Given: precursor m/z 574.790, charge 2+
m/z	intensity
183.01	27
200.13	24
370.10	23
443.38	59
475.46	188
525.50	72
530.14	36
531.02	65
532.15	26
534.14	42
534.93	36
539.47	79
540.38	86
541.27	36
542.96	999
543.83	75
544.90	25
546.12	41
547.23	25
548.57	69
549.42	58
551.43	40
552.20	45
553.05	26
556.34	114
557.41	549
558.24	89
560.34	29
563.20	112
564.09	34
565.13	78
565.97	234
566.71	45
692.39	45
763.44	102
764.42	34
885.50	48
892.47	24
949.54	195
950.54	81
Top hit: AQGEAEM(ox)IKR
ID confidence: 99%
Other candidates: n/a
Mods: oxidation on M7
Formula: C46H81N15O17S
Share of listed intensity explained: 29%
Identified fragments:
563.20 → y4
692.39 → y5
763.44 → y6
892.47 → y7
949.54 → y8
475.46 → y8^2
539.47 → y9^2
200.13 → b2
183.01 → b2-NH3
565.97 → precursor-H2O^2
564.09 → y4 isotope
764.42 → y6 isotope
950.54 → y8 isotope

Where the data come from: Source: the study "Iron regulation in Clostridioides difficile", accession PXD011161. The analysed material came from Clostridioides difficile 050-P50-2011. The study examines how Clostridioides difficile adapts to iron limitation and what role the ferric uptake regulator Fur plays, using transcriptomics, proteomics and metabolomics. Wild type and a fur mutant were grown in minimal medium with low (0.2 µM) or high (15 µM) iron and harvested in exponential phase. Recorded for this sample: material: cells (cytoplasmic proteome); genotype: wild type; treatment: low iron; dose: 0.2 µM iron; time: exponential growth phase; medium: Clostridium difficile minimal medium (CDMM). Digestion of the proteins employed trypsin. Tandem mass spectra were obtained on LTQ Orbitrap Elite by means of CID fragmentation. Fragment masses are of low resolution, good to about 0.5 m/z.